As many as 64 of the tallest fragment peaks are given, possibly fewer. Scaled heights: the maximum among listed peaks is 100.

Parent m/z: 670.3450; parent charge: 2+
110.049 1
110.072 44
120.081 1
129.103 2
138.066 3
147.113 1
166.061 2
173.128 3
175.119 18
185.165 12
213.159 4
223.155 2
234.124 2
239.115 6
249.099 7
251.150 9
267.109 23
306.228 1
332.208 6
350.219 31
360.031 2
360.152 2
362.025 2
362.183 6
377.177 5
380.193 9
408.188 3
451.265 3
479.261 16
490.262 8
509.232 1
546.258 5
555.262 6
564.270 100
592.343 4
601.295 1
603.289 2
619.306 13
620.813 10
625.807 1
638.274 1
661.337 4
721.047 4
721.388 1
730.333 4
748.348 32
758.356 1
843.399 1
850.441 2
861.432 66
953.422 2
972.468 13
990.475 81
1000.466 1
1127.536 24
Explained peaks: y4 = 490.262, y5 +E = 619.306, y6 +E = 748.348, y7 +I = 861.432, y8 +E = 990.475, y10^2 +HL = 620.813, b3 +VHL = 350.219, b4 +E = 479.261, b5 +I = 592.343, b6 +E = 721.388, y5-H2O = 601.295, y6-H2O = 730.333, y8-H2O = 972.468, b3-H2O = 332.208, a4 = 451.265, prec-H2O^2 = 661.337, int HL-CO = 223.155, int HL = 251.150, int HLE-H2O = 362.183, int HLE = 380.193, imm. H = 110.072
ID: VHLEIEESRDL - 75%

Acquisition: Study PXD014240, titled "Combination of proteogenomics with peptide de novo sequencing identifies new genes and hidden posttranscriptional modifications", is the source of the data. The sample material stems from Sordaria macrospora. The sample: strain: R19027 (wild type); genotype: wild type; genome: PRJNA391581; material: mycelium; time: 7 days; medium: BMM liquid medium; method: trypsin digestion, pH 8. Peptides were generated by digestion with trypsin.